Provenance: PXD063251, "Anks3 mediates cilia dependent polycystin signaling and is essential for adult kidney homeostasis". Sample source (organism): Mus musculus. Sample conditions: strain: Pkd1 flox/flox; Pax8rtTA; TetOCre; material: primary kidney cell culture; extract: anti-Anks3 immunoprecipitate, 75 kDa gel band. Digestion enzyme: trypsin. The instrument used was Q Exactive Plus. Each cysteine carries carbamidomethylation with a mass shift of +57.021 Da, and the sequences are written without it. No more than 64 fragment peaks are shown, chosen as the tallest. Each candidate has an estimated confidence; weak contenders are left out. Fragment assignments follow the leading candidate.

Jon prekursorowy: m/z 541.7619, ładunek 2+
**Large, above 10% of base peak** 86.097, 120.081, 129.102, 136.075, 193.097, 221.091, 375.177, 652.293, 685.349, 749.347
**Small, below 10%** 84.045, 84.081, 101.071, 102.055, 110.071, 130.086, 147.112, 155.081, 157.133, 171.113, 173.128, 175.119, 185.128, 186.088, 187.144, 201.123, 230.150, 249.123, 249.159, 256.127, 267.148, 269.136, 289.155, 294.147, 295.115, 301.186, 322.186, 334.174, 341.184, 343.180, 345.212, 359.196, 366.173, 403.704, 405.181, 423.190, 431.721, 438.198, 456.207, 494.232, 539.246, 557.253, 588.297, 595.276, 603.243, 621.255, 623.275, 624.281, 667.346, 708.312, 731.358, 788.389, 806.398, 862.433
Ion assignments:
y1 +K: 147.11
y2 +M[Oxidation]: 294.15
y3 +E: 423.19
y4 +A: 494.23
y5 +T: 595.28
y6 +G: 652.29
y7 +P: 749.35
y7^2: 375.18
y8 +L: 862.43
y8^2: 431.72
b2 +GY: 221.09
b3 +L: 334.17
y1-H2O: 129.10
y1-NH3: 130.09
y2-CH4SO: 230.15
y3-H2O: 405.18
y6-CH4SO: 588.30
y7-CH4SO: 685.35
y7-CH4SO^2: 343.18
y7-H2O^2: 366.17
a2: 193.10
internal PG: 155.08
internal PGT: 256.13
internal PGTAE: 456.21
internal PGTAEM[Oxidation]: 603.24
E-H2O immonium: 84.05
K-NH3 immonium: 84.08
L/I immonium: 86.10
E immonium: 102.06
Y immonium: 136.08
Putative IDs:
- GYLPGTAEM[Oxidation]K (secure, 99%)
Modifications: oxidation on M9 | Monoisotopic mass: 1081.5114 Da | Precursor error: -2.0 ppm | Bond coverage: 8 of 9 | Organism: Mus musculus | Observed mass: 1081.509 Da